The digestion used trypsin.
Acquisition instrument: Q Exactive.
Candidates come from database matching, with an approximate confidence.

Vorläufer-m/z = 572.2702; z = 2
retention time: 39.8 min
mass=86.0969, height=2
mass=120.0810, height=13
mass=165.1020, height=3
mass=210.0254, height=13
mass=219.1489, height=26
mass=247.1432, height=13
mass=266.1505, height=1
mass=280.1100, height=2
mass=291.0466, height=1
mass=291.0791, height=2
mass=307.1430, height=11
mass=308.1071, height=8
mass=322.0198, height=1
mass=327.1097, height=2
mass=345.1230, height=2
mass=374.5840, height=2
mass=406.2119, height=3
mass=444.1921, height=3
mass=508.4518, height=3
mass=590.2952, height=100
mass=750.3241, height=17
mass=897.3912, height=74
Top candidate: FVFC(cam)PSVC(cam)K
Certainty: almost certain, 99%
Formula: C52H78N12O13S2 | Theoretical neutral mass: 1142.5253 Da | Mass error: +0.5 ppm | Explained intensity: 91% | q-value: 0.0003 | Precursor neutral mass: 1142.526 Da | Residues the ladder does not order: F1-V2, P5-S6, C8-K9
Fragment assignments: 120.0810: immonium F, 219.1489: a2, 247.1432: b2, 280.1100: internal FC(cam)-CO, 307.1430: y2, 308.1071: internal FC(cam), 327.1097: internal C(cam)PS-H2O, 345.1230: internal C(cam)PS, 406.2119: y3, 444.1921: internal C(cam)PSV, 590.2952: y5, 750.3241: y6, 897.3912: y7